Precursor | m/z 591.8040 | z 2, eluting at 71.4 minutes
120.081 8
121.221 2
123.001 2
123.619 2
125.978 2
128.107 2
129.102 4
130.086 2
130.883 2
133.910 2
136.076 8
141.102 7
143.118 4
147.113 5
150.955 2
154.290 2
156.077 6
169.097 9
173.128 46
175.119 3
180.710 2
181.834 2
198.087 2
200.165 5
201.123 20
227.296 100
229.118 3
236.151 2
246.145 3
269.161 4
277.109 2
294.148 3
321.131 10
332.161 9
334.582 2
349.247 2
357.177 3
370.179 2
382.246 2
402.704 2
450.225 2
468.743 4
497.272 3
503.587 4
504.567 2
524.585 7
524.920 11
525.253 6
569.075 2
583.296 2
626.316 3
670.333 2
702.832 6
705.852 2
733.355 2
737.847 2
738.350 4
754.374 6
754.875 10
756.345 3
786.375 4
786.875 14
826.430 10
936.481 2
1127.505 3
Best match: DLQSLEDILH
Confidence in the match: fairly confident, 90%
Could also be: none in contention
Elemental formula: C51H83N13O19; Error: +0.5 ppm; Share of listed intensity explained: 15%; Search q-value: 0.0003; Protein match: Fibrinogen gamma chain (FGG, P02679); Position in protein: 65-74; Taxon: Homo sapiens; Specificity: one end was not made by the enzyme
Peak labels:
156.077: y(1)
201.123: a(2)
229.118: b(2)
269.161: y(2)
357.177: b(3)
382.246: y(3)
468.743: y(8)-H2O 2+
497.272: y(4)
583.296: precursor-NH3 2+
626.316: y(5)
826.430: y(7)
936.481: y(8)-H2O

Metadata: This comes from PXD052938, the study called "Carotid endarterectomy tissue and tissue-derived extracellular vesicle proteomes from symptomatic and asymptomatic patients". The origin of the sample is Homo sapiens. Tissue was pulverised and extracted in RIPA buffer. EVs were isolated by collagenase digestion, size exclusion chromatography and density gradient ultracentrifugation. Digestion used the PreOmics iST kit (Lys-C/trypsin). Label-free LC-MS/MS was run on an Orbitrap Exploris 480. The proteins underwent trypsin digestion. Measured on Orbitrap Exploris 480 (HCD).